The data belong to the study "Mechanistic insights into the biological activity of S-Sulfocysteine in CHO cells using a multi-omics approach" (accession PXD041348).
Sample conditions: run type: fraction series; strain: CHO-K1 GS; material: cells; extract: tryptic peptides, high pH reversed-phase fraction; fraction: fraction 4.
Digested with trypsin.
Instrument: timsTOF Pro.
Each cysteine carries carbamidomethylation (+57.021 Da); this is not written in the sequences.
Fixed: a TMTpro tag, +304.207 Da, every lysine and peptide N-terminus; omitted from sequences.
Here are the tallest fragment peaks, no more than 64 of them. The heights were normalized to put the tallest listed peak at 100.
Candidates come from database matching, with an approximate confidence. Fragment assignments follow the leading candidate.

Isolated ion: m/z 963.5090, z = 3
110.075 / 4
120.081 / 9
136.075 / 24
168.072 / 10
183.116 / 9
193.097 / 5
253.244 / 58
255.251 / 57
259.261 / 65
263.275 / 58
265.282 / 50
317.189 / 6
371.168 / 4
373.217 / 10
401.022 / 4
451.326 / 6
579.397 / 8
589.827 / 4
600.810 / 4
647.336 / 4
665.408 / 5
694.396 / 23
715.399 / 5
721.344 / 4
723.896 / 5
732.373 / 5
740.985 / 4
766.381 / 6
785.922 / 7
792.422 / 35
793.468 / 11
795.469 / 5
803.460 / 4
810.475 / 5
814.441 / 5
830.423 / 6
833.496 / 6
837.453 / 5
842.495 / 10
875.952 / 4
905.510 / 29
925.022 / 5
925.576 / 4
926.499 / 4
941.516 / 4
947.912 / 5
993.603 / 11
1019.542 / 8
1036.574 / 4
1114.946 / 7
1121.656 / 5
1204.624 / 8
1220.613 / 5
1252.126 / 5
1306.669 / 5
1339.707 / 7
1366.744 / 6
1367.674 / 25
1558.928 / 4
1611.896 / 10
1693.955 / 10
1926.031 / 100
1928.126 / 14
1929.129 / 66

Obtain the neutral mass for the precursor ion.
2887.505 Da, calculated as (m/z − 1.00728) × 3.

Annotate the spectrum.
* 136.075 = Y immonium
* 451.326 = y1
* 694.396 = y3
* 792.422 = b4
* 793.468 = y4
* 905.510 = b5
* 926.499 = y15-H2O++
* 993.603 = y6
* 1019.542 = b6
* 1121.656 = y8
* 1204.624 = b8
* 1367.674 = b9

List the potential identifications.
DCLVLNQGYLSEAGASLVDQK
Conf.: 99%

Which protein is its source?
Phosphatidylinositol 4-kinase type 2 (Pi4k2a, A0A8C2LMT4), residues 181 to 201 (shared; other genes: 1).

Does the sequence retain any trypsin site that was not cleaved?
No site was missed.